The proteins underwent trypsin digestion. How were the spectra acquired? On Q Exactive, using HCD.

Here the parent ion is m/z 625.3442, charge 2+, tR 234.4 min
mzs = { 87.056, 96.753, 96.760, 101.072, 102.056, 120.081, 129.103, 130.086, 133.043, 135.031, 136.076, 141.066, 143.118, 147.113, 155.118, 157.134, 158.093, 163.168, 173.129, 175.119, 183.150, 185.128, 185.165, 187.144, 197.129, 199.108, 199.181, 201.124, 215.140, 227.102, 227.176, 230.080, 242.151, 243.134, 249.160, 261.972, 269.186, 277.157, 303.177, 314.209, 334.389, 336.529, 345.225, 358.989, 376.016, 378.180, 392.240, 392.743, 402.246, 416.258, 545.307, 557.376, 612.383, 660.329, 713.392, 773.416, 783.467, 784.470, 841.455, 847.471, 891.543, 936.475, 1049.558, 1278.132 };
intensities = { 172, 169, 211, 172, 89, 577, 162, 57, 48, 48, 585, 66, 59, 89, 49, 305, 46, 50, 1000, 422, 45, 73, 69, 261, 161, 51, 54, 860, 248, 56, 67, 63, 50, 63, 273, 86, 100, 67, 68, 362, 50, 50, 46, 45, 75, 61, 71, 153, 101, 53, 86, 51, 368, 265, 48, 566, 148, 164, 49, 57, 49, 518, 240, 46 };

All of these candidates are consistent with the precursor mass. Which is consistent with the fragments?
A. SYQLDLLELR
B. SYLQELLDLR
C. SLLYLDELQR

C, that is, SLLYLDELQR. Totals of matched b and y ions: 1 for A, 2 for B and 10 for C.

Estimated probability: 99%
Ions assigned: y1 (175.119), y2 (303.177), y3 (416.258), y4 (545.307), y5 (660.329), y6 (773.416), y7 (936.475), y8 (1049.558), b2 (201.124), b3 (314.209), y1-NH3 (158.093), a2 (173.129), LL-CO internal (199.181), EL-CO internal (215.140), LL internal (227.176), LQ internal (242.151), EL internal (243.134), LY-CO internal (249.160), LY internal (277.157), Q immonium (101.072), E immonium (102.056), Y immonium (136.076)